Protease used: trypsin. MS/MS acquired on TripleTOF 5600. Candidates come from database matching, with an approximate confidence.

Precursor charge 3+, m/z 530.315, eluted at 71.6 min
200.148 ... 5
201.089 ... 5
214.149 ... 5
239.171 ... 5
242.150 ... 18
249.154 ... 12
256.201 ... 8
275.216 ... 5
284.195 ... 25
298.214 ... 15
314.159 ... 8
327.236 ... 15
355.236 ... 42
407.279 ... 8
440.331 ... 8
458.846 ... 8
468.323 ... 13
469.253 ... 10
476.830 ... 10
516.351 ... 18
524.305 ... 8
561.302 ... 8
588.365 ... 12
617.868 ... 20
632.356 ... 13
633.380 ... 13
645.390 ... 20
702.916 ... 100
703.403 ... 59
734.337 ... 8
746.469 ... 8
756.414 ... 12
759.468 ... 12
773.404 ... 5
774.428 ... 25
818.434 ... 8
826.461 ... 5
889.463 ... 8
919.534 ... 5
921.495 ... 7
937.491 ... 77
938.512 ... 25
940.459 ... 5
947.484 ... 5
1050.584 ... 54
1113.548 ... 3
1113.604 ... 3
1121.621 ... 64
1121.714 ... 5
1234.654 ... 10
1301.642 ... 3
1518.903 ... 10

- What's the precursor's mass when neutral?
  1587.923 Da, the result of (m/z minus 1.00728) times 3.

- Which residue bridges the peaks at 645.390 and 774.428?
  Subtraction gives 129.038, which matches the residue mass of glutamate (E) (129.043).

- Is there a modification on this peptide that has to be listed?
  Modifications to report: none.

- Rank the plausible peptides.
  1) ALGLIALYEEAGIKK, 0.99

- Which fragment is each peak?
  m/z 201.089: internal EA
m/z 242.150: b3
m/z 284.195: internal LGL
m/z 298.214: internal LIA
m/z 355.236: b4
m/z 468.323: b5
m/z 469.253: y8(2+)
m/z 516.351: y5
m/z 524.305: prec-H2O(3+)
m/z 617.868: y11(2+)
m/z 645.390: y6
m/z 702.916: y13(2+)
m/z 756.414: y7-H2O
m/z 774.428: y7
m/z 937.491: y8
m/z 1050.584: y9
m/z 1121.621: y10

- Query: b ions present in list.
  b3, b4 and b5.

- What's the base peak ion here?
  The ion y13(2+) gives the peak at m/z 702.916; it corresponds to the last 13 residues (GLIALYEEAGIKK), charge 2+.

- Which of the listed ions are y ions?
  y5, y6, y7, y8, y9, y10, y11 and y13.